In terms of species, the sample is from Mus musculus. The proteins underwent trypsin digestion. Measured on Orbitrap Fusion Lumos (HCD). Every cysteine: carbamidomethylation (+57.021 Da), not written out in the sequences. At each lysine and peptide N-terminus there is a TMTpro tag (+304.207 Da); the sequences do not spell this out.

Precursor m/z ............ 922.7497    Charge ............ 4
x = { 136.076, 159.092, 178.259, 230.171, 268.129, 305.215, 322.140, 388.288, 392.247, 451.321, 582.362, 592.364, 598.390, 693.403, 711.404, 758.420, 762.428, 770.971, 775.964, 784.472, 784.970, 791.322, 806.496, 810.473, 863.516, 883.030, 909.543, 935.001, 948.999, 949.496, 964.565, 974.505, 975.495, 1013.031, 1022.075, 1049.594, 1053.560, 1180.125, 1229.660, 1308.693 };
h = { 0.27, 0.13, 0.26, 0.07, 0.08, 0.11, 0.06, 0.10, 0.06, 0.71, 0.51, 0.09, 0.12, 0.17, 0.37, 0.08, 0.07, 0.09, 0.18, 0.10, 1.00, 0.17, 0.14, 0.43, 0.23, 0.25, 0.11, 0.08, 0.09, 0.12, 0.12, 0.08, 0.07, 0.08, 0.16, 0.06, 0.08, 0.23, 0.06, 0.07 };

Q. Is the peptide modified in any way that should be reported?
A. None to report.

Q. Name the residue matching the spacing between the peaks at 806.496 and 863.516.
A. Spacing 57.020 -> glycine (G), residue mass 57.021.

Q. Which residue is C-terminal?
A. Lysine, written K.

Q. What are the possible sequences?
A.
  SSITLGWSKPVYDGGSDVTGYVVEMK (high, 99%)

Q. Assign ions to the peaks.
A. 451.321 -> y(1) +K | 582.362 -> y(2) +M | 711.404 -> y(3) +E | 810.473 -> y(4) +V | 909.543 -> y(5) +V | 392.247 -> b(1) +S | 592.364 -> b(3) +SI | 806.496 -> b(5) +TL | 863.516 -> b(6) +G | 1049.594 -> b(7) +W | 784.970 -> b(9)^2+ +SK | 883.030 -> b(11)^2+ +PV | 964.565 -> b(12)^2+ +Y | 1022.075 -> b(13)^2+ +D | 1180.125 -> b(17)^2+ | 1229.660 -> b(18)^2+ +V | 1308.693 -> b(20)^2+ +TG | 775.964 -> b(9)-18^2+ | 322.140 -> internal-TGY | 136.076 -> imm(Y) | 159.092 -> imm(W) | 305.215 -> intact tag

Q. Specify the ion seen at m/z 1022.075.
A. m/z 1022.075 corresponds to b(13)^2+, i.e. the first 13 residues (SSITLGWSKPVYD), charge 2+.

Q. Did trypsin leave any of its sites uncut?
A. None.